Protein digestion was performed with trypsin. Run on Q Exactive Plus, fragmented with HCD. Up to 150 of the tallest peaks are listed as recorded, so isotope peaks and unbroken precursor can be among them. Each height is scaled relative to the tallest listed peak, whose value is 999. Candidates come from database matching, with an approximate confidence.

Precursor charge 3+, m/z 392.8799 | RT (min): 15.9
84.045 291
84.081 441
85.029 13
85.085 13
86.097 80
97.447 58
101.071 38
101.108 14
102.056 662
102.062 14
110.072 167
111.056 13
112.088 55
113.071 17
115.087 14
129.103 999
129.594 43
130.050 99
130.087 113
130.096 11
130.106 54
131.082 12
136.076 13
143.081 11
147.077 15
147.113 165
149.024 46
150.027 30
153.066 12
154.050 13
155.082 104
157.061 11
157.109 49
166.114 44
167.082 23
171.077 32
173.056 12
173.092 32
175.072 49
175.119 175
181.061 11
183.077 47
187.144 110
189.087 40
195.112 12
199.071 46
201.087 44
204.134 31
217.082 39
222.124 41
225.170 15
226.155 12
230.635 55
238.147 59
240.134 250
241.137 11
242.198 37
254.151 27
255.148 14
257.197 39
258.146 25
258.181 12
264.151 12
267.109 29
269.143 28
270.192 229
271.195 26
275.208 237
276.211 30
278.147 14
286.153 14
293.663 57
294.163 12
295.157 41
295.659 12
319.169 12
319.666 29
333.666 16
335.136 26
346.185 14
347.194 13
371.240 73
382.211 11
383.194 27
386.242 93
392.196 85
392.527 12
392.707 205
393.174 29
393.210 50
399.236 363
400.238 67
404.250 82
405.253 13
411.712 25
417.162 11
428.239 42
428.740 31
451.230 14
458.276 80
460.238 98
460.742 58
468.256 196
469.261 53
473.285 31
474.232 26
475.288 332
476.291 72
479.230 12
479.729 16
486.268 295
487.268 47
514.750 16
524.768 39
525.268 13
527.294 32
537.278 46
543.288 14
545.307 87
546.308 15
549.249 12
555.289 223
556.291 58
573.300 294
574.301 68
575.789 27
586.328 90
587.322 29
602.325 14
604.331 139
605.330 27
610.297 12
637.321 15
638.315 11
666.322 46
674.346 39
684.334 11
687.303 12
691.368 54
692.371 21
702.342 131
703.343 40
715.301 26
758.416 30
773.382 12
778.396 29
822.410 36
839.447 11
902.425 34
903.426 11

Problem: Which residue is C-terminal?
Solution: Lysine (K)

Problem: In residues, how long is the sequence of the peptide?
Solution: 10 amino acid residues.

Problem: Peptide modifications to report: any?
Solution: None.

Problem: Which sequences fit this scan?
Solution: RLESSEAEKK, probability 99%

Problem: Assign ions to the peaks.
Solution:
147.113: y1 +K
275.208: y2 +K
404.250: y3 +E
475.288: y4 +A
238.147: y4^2+
604.331: y5 +E
691.368: y6 +S
346.185: y6^2+
778.396: y7 +S
270.192: b2 +RL
399.236: b3 +E
486.268: b4 +S
573.300: b5 +S
702.342: b6 +E
773.382: b7 +A
902.425: b8 +E
129.103: y1-H2O
130.087: y1-NH3
257.197: y2-H2O
258.181: y2-NH3
129.594: y2-NH3^2+
386.242: y3-H2O
293.663: y5-H2O^2+
382.211: b3-NH3
468.256: b4-H2O
555.289: b5-H2O
278.147: b5-H2O^2+
684.334: b6-H2O
242.198: a2
371.240: a3
458.276: a4
545.307: a5
674.346: a6
417.162: internal SEAE
84.045: Imm-E-H2O
84.081: Imm-K-NH3
86.097: Imm-L/I
101.108: Imm-K
102.056: Imm-E
112.088: Imm-R-NH3
85.085: Imm-K-NH3 isotope
130.096: y2-NH3^2+ isotope
271.195: b2 isotope
276.211: y2 isotope
294.163: y5-H2O^2+ isotope
400.238: b3 isotope
405.253: y3 isotope
469.261: b4-H2O isotope
476.291: y4 isotope
487.268: b4 isotope
546.308: a5 isotope
556.291: b5-H2O isotope
574.301: b5 isotope
605.330: y5 isotope
692.371: y6 isotope
703.343: b6 isotope
903.426: b8 isotope

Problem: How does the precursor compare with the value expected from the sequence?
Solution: Theory gives m/z 392.8788; the error is then +2.8 ppm.